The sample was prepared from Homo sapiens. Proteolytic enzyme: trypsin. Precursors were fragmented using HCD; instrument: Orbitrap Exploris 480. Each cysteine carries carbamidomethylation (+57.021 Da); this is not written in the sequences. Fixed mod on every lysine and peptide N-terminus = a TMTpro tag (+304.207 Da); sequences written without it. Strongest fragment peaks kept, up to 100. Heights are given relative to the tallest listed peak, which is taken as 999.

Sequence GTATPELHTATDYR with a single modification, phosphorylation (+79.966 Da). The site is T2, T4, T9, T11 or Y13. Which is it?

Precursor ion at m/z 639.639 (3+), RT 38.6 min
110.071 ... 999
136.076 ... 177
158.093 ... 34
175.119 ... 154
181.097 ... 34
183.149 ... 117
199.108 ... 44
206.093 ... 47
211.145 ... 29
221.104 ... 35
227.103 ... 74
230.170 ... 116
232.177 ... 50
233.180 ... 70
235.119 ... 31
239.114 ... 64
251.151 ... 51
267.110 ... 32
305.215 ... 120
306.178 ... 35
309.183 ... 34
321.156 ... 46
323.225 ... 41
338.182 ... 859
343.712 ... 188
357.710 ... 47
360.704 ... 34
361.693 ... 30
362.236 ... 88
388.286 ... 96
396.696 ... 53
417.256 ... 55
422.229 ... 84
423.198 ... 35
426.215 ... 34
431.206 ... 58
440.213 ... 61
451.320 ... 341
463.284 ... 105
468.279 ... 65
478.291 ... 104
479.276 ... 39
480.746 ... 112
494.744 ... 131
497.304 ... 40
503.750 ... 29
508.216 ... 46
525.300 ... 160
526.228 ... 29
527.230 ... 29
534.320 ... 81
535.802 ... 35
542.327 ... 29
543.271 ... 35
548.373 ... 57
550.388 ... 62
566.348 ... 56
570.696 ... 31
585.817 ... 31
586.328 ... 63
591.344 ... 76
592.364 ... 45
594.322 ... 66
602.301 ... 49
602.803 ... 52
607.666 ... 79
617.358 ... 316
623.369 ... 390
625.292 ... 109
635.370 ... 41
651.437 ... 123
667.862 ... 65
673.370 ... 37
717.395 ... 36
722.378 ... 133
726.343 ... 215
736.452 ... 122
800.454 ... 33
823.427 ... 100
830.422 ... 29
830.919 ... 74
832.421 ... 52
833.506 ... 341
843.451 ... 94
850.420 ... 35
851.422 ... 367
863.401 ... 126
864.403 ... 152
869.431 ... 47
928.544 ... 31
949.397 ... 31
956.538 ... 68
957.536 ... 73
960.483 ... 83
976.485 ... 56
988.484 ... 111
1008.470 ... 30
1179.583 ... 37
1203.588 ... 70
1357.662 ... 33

GTAT[Phospho]PELHTATDYR, modified at T4. b2 at 463.284 and b3 at 534.320 can be matched with the modification on T4, but not with it on T2. There is a fit between y6 at 726.343, y7 at 863.401 and y8 at 976.485 and T4, and none between y6 at 726.343, y7 at 863.401 and y8 at 976.485 and T9. T4, not T11, is consistent with y5 at 625.292, y6 at 726.343 and y7 at 863.401.

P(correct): 99%
Peaks accounted for:
  175.12 y1
  338.18 y2
  625.29 y5
  726.34 y6
  863.40 y7
  976.49 y8
  362.24 b1
  463.28 b2
  534.32 b3
  158.09 y1-NH3
  321.16 y2-NH3
  423.20 y7-H2O++
  617.36 b4-H3PO4
  843.45 b6-H3PO4
  956.54 b7-H3PO4
  110.07 Imm-H
  136.08 Imm-Y
  305.22 whole tag
  957.54 b7-H3PO4 13C